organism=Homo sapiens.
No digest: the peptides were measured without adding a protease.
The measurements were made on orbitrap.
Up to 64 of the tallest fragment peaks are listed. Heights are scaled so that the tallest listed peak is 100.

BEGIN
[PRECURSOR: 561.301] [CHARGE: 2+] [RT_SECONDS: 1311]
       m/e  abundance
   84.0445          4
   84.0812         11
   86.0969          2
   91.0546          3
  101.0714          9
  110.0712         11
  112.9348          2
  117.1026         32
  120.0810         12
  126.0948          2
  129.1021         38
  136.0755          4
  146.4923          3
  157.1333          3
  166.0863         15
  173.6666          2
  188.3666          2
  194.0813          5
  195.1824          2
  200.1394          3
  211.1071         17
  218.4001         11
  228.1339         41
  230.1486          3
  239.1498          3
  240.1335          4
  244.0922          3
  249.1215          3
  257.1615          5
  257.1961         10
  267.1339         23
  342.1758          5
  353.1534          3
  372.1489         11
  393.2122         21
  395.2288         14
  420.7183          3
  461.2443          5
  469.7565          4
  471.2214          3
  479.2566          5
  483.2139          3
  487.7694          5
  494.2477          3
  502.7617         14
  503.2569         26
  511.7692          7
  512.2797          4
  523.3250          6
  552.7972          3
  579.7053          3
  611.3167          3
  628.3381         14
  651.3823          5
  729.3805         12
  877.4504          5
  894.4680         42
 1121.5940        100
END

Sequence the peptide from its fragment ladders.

At charge 2+, a precursor m/z of 561.301 gives a neutral mass of 1120.587 Da.

With water plus a proton (19.018) as the starting point, the y ladder from the C-terminus reads:
y1 166.0863: +147.0685 = F
y2 267.1339: +101.0476 = T
y3 395.2288: +128.0949 = K
y4 523.3250: +128.0962 = K
y5 651.3823: +128.0573 = Q
y7 894.4680: +243.0857 = a gap that may be D + Q, or E + N, or G + W (this step gives no order)
Intact peptide (MH+) less the final y ion: 227.13 = a gap that may be A + R, or L/I + N, or Q + V (this step gives no order)

From a start of one proton (1.007), the b ions read from the N-terminal end:
b2 228.1339: +227.1266 = a gap that may be A + R, or L/I + N, or Q + V (this step gives no order)
b3 342.1758: +114.0419 = N
b4 471.2214: +129.0456 = E

Putting the steps together: [227.1266]NEQKKTF. This is not a full sequence.

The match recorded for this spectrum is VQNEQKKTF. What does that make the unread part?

227.1266 = VQ (calculated 227.127)
Peptide mass: 1120.588 Da (calculated).

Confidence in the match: very strong
Peak annotations: 1121.5940 (prec) | 894.4680 (y(7)) | 228.1339 (b(2)) | 503.2569 (y(8)-NH3 2+) | 267.1339 (y(2)) | 211.1071 (b(2)-NH3) | 166.0863 (y(1)) | 502.7617 (y(8)-H2O 2+) | 395.2288 (y(3)) | 120.0810 (imm(F)) | 84.0812 (imm(K-NH3)) | 372.1489 (int QNE) | 257.1961 (int KK) | 101.0714 (imm(Q)) | 511.7692 (y(8) 2+) | 523.3250 (y(4)) | 257.1615 (int QK) | 342.1758 (b(3)) | 651.3823 (y(5)) | 84.0445 (imm(E-H2O)) | 469.7565 (b(8)-H2O 2+) | 244.0922 (int NE) | 249.1215 (y(2)-H2O) | 471.2214 (b(4)) | 200.1394 (a(2)) | 230.1486 (int KT)